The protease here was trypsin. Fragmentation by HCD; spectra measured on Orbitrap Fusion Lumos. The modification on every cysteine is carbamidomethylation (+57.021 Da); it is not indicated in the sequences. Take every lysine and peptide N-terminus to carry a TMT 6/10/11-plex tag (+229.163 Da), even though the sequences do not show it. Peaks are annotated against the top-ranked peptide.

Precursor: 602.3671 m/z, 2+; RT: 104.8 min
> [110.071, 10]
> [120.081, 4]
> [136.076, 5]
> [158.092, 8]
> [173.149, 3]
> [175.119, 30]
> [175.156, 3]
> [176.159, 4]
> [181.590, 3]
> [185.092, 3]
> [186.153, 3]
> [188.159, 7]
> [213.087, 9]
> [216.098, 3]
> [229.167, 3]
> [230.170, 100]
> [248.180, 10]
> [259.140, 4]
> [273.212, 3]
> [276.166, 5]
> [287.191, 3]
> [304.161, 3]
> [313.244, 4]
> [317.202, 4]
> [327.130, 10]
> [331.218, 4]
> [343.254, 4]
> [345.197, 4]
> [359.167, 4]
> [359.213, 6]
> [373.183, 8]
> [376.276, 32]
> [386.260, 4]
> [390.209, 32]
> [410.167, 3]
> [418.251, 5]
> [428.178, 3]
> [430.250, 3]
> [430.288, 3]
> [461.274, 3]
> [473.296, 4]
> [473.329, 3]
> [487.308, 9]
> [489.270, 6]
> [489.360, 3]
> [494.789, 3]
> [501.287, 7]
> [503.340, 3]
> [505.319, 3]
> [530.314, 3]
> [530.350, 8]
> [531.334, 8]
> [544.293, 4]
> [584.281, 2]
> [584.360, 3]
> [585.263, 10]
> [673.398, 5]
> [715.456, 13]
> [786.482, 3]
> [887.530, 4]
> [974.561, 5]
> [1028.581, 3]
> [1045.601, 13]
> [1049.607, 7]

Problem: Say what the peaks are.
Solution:
- 230.170: whole tag
- 175.119: y1
- 715.456: b5
- 531.334: b3
- 158.092: y1-NH3
- 673.398: y7
- 418.251: b2
- 359.167: y4-NH3
- 317.202: b1
- 887.530: y9
- 786.482: y8
- 584.360: b4-H2O
- 503.340: a3

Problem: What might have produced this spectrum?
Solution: STLALLGGSR - 99%